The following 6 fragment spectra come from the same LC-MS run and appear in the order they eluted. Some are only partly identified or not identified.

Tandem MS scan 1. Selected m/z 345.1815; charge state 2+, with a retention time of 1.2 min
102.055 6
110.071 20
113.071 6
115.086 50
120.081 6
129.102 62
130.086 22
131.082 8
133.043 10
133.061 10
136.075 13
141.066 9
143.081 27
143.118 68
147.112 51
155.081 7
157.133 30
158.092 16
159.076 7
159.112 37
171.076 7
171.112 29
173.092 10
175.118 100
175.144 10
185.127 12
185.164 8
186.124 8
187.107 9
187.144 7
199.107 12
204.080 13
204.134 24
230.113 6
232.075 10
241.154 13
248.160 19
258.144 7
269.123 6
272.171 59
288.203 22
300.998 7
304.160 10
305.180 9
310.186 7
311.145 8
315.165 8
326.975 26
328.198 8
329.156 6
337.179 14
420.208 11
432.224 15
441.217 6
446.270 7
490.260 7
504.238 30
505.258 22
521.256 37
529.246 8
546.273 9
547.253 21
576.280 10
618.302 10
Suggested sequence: AANGPMK via the M+1 peak
Est. probability: 25%
Lower-ranked matches: AAN(deam)GPMK [10%]; GSLNNGK [5%]
Peak annotations, taking the likeliest candidate: 115.086 = a2; 129.102 = y1-H2O; 130.086 = y1-NH3; 143.081 = b2; 147.112 = y1; 432.224 = y4; 529.246 = y5-NH3; 546.273 = y5

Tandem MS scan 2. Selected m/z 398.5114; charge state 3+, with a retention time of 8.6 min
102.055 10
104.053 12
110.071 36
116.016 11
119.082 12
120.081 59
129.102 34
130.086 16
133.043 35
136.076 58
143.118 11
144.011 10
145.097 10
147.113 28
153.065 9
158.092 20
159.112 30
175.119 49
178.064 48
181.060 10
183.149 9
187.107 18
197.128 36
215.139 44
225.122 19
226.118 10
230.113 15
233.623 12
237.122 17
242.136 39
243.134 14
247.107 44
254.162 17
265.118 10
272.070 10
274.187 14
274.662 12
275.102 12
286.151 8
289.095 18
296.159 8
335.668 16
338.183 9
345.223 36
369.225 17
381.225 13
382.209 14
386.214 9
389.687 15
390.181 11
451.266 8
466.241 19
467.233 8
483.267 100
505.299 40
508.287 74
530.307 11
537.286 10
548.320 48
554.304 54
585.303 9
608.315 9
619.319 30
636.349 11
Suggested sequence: TC(cam)C(cam)SHPLYR
Est. probability: 70%
Lower-ranked matches: none found
Peak annotations: 110.071 = Imm-H; 133.043 = Imm-C(cam); 136.076 = Imm-Y; 158.092 = y1-NH3; 175.119 = y1; 274.662 = y4(2+); 338.183 = y2; 451.266 = y3; 530.307 = y4-H2O; 548.320 = y4

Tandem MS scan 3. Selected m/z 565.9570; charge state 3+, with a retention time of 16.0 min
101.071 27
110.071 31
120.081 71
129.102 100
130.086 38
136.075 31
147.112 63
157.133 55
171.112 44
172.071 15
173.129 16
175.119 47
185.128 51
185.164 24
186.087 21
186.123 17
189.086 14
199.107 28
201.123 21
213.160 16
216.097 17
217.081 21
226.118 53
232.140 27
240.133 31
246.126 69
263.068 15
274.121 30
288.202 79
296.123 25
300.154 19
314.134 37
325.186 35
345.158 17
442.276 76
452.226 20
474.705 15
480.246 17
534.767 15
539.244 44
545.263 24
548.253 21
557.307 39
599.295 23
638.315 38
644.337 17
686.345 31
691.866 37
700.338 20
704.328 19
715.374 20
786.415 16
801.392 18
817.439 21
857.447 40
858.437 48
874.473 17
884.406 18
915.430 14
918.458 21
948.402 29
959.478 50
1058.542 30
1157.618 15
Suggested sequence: PTDPQVVTGSHDTTIK
Est. probability: 90%
Lower-ranked matches: none found
Peak annotations: 101.071 = Imm-Q; 110.071 = Imm-H; 129.102 = y1-H2O; 130.086 = y1-NH3; 147.112 = y1; 171.112 = a2; 199.107 = b2; 296.123 = b3-H2O; 314.134 = b3; 325.186 = internal-PQV; 480.246 = y9(2+); 539.244 = b5; 638.315 = b6; 691.866 = y13(2+); 858.437 = y8; 959.478 = y9; 1058.542 = y10; 1157.618 = y11

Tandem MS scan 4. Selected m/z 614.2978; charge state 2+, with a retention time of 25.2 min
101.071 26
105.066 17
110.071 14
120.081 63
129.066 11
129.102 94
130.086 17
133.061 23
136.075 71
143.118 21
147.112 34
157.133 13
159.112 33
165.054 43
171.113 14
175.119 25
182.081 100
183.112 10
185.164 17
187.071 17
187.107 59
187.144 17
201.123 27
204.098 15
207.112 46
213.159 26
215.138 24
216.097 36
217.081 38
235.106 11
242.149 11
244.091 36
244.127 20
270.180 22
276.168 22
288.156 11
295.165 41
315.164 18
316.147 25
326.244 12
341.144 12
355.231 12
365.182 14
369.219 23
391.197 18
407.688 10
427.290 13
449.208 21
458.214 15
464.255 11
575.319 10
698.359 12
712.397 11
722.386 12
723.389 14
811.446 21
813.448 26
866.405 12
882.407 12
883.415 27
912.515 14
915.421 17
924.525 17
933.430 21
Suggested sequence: FKDPENTTLY
Est. probability: 60%
Lower-ranked matches: none found
Peak annotations: 120.081 = Imm-F; 136.075 = Imm-Y; 182.081 = y1; 276.168 = b2; 295.165 = y2; 341.144 = internal-PEN; 391.197 = b3; 407.688 = b7-H2O(2+); 458.214 = b8-H2O(2+); 915.421 = b8-H2O; 933.430 = b8

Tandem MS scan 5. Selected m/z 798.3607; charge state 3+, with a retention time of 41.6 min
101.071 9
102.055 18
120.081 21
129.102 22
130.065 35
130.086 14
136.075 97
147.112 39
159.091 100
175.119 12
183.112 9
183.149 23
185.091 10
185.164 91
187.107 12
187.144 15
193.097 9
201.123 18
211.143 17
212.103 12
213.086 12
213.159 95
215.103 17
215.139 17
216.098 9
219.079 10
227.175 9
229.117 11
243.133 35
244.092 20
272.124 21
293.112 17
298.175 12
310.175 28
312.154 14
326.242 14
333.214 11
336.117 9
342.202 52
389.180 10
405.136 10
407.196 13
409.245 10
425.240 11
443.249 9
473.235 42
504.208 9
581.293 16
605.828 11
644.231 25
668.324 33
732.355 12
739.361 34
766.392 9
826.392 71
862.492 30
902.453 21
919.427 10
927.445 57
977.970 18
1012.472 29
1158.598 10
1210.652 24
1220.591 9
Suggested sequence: VDGYSPIYNENEWSASGDVYK
Est. probability: 99%
Lower-ranked matches: none found
Peak annotations: 102.055 = Imm-E; 129.102 = y1-H2O; 130.086 = y1-NH3; 136.075 = Imm-Y; 147.112 = y1; 159.091 = Imm-W; 187.107 = a2; 215.103 = b2; 216.098 = internal-ASG; 272.124 = b3; 298.175 = internal-SPI; 310.175 = y2; 336.117 = internal-DGY; 409.245 = y3; 504.208 = b5-H2O; 581.293 = y5; 668.324 = y6; 732.355 = b7; 739.361 = y7; 826.392 = y8; 1012.472 = y9

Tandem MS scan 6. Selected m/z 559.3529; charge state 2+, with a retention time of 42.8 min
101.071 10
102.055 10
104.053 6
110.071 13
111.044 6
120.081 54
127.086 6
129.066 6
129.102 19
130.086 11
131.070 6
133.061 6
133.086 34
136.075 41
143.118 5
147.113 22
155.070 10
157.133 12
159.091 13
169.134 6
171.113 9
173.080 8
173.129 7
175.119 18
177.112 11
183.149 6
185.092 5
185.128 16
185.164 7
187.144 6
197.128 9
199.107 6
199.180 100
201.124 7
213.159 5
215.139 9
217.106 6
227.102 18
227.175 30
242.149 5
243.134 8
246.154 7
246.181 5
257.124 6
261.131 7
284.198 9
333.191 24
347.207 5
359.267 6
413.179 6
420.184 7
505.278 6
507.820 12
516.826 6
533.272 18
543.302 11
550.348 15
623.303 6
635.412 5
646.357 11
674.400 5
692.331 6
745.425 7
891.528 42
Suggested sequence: IIGAQYLIVK
Est. probability: 99%
Lower-ranked matches: none found
Peak annotations: 101.071 = Imm-Q; 129.102 = y1-H2O; 130.086 = y1-NH3; 136.075 = Imm-Y; 147.113 = y1; 199.180 = a2; 227.175 = b2; 242.149 = internal-IGA; 246.181 = y2; 257.124 = internal-GAQ; 284.198 = b3; 359.267 = y3; 420.184 = internal-GAQY; 550.348 = prec-H2O(2+); 635.412 = y5; 646.357 = b6; 891.528 = y8

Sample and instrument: Species of origin: Arabidopsis thaliana. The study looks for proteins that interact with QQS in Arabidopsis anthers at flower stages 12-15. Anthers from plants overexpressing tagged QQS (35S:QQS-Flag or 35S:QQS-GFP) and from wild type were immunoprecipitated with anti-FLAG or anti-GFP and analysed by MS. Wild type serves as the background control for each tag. Experimental condition: material: anthers; time: flower stage 12-15; genotype: QQS overexpression (35S:QQS-GFP); extract: anti-GFP immunoprecipitation. Digested with trypsin. How were the spectra acquired? On LTQ, using HCD.